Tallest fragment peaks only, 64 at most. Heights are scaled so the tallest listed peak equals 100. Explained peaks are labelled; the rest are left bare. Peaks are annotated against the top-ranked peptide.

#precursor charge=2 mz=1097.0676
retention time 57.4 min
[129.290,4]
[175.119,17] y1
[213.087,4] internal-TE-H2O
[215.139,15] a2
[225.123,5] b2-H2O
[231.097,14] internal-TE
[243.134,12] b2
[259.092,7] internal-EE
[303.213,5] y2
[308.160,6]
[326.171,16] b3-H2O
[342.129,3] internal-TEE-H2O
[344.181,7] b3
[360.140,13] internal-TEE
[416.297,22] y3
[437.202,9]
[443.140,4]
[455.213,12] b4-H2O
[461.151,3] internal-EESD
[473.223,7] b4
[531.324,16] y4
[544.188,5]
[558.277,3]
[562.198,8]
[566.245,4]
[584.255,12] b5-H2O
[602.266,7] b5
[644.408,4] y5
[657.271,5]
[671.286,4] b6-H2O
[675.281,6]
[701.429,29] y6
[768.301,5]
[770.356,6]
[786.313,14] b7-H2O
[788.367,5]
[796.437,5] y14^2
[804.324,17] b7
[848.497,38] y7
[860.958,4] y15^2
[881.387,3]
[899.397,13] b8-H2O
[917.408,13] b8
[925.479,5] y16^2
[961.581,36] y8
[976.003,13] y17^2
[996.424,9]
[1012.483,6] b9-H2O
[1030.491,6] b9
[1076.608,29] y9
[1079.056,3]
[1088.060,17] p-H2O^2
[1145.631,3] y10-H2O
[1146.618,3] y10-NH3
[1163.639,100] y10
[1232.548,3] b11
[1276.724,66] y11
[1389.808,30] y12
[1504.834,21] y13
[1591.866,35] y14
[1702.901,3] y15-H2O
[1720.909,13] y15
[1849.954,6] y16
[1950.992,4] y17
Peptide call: ELTEESDLLSDIFGLDLKR, firm
Modifications: none
Formula: C96H157N23O35
Calculated mass: 2192.1212 Da
Matched intensity: 90%
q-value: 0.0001
Residues the ladder does not order: E1-L2

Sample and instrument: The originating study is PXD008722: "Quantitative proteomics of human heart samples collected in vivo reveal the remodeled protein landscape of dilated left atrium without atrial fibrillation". Organism of origin: Homo sapiens. Digestion was done with trypsin. Instrument: Q Exactive (fragmentation by HCD).